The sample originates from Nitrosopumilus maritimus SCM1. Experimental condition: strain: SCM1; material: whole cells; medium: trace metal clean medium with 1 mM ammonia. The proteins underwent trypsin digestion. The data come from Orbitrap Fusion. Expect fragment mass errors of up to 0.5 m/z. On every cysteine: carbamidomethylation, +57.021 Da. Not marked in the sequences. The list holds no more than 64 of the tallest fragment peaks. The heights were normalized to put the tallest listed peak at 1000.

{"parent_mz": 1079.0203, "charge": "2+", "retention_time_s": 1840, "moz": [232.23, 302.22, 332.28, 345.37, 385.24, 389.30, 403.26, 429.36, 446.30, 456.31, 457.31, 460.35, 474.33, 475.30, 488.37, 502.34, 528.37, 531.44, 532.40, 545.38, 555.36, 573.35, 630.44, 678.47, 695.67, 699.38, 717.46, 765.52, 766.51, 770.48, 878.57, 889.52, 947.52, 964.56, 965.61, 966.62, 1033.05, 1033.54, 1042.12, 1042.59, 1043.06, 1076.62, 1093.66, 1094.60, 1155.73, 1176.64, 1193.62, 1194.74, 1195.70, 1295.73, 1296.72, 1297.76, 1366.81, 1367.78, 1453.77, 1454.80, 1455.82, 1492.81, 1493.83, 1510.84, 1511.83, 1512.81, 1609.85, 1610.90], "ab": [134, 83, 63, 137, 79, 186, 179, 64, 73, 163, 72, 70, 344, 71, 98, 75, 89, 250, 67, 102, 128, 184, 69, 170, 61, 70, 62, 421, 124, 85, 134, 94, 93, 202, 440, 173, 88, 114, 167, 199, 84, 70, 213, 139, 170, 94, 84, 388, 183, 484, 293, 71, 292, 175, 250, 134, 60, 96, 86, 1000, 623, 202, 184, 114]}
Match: GVPAGFGM[+15.9949]GSSAASAAATAVAFDK - uncertain, 60%
Measured neutral mass: 2156.026 Da
Ion assignments: y10 or b11 = 964.56 | y11-H2O = 1033.54 | y13-NH3 = 1176.64 | b14 or y13 = 1193.62